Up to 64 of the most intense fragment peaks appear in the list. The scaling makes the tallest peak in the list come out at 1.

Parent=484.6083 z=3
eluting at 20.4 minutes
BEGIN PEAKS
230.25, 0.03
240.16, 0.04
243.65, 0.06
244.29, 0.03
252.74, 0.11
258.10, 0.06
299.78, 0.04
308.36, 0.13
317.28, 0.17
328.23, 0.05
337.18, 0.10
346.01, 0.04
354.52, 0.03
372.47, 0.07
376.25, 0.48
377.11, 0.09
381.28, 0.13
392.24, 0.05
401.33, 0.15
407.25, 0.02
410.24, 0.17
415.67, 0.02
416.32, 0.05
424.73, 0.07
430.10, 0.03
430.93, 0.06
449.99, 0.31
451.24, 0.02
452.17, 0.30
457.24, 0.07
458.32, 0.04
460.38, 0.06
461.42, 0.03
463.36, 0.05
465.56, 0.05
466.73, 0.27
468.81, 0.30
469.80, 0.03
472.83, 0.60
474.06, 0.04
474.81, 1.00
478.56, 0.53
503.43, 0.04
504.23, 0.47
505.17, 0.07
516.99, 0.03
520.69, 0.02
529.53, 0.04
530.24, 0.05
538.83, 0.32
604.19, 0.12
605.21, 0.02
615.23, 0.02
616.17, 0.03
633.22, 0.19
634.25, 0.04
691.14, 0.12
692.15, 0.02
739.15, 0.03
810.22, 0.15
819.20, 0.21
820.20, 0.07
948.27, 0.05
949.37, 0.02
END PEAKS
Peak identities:
| m/z | ion |
|---|---|
| 376.25 | y1 |
| 504.23 | y2 |
| 252.74 | y2²⁺ |
| 633.22 | y3 |
| 317.28 | y3²⁺ |
| 381.28 | y4²⁺ |
| 424.73 | y5²⁺ |
| 604.19 | b4 |
| 691.14 | b5 |
| 819.20 | b6 |
| 410.24 | b6²⁺ |
| 948.27 | b7 |
| 474.81 | b7²⁺ |
| 538.83 | b8²⁺ |
| 615.23 | y3-H2O |
| 616.17 | y3-NH3 |
| 337.18 | b5-H2O²⁺ |
| 401.33 | b6-H2O²⁺ |
| 478.56 | prec-H2O³⁺ |
| 377.11 | y1 13C |
| 505.17 | y2 13C |
| 605.21 | b4 13C |
| 634.25 | y3 13C |
| 692.15 | b5 13C |
| 820.20 | b6 13C |
| 949.37 | b7 13C |
Match: (tmt)-VSTSSQEQK(tmt)
Reliability: secure, 99%
Lower-ranked matches: none
Bond coverage: 5 of 8
Protein match: Zinc finger CCCH domain-containing protein 14 (Zc3h14, Q8BJ05)
Protein positions: 131-139
Organism: Mus musculus
Observed mass: 1450.803 Da

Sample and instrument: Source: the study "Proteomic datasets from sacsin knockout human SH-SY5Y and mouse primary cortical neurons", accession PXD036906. The sample originates from Mus musculus. Enzyme used for proteolysis: trypsin. Fragmented using CID. Low-resolution MS/MS; allow 0.5 m/z on fragment masses.